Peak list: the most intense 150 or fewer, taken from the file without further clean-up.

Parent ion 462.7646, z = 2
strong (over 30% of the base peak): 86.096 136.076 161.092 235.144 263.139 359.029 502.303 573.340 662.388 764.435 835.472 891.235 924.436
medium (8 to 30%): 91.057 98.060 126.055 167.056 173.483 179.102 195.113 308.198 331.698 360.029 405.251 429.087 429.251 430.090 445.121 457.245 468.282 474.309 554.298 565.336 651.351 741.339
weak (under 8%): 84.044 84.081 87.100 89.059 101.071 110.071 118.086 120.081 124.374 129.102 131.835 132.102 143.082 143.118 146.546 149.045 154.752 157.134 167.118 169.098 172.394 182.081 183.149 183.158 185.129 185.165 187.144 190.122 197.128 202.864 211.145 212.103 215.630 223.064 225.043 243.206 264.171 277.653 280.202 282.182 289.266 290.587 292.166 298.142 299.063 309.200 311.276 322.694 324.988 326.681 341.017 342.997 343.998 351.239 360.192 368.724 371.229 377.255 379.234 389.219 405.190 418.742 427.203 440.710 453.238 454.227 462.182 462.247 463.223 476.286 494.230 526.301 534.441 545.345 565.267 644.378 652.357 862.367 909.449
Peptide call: YVPPPPLAA
How sure: 0.99
Modifications: none
Formula: C46H69N9O11
Calculated monoisotopic mass: 923.5117 Da
Precursor mass error: +3.2 ppm
Explained intensity: 63%
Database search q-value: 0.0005
Organism: Homo sapiens
Measured neutral mass: 923.515 Da
Order not shown by the fragments: Y1-V2
Peak labels: 502.30 int. PPPPL, 573.34 int. PPPPLA, 662.39 y7, 235.14 a2, 136.08 immonium Y, 764.44 b7, 161.09 y2, 835.47 b8, 86.10 immonium L/I, 263.14 b2, 651.35 b6, 468.28 y5, 457.25 b4, 565.34 y6, 195.11 int. PP, 554.30 b5, 405.25 int. PPPL, 308.20 int. PPL, 429.25 a4, 157.13 int. LA-CO, 211.15 int. PL, 183.15 int. PL-CO, 389.22 int. PPPP, 379.23 int. PPLA, 371.23 y4, 185.13 int. LA, 167.12 int. PP-CO, 476.29 int. PPPLA, 360.19 b3, 292.17 int. PPP, 282.18 int. PLA, 526.30 a5, 197.13 int. VP, 652.36 b6 M+1, 143.08 y2-H2O, 87.10 immonium L/I M+1, 309.20 int. PPL M+1

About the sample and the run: In terms of species, the sample is from Homo sapiens. Sample details: run type: fraction series; strain: SK-N-MC expressing HLA-A*02:01; material: cells; health: Ewing sarcoma; treatment: untreated; extract: HLA class I peptides (bb7.2 immunoprecipitation); fraction: 7. Prep note: protease digestion skipped. These spectra were measured on Orbitrap Fusion.